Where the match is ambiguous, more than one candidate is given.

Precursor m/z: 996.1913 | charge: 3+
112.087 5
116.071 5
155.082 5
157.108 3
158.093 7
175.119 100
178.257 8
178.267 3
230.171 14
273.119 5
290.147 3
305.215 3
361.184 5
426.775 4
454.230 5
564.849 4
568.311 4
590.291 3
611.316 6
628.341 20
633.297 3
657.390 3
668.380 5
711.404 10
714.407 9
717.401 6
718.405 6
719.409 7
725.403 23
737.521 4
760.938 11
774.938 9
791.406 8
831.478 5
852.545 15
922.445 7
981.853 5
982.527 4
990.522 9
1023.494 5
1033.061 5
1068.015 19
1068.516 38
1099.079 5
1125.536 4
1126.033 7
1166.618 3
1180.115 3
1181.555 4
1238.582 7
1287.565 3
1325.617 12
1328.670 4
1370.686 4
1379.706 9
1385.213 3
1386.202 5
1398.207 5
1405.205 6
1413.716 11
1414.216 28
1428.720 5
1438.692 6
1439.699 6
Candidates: unassigned

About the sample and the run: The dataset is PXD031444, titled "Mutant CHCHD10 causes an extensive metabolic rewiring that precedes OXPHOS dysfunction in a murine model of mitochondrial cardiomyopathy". Organism: Mus musculus. The sample: material: heart. Digestion protease: trypsin. Spectra were acquired by HCD fragmentation; the instrument was Orbitrap Fusion Lumos.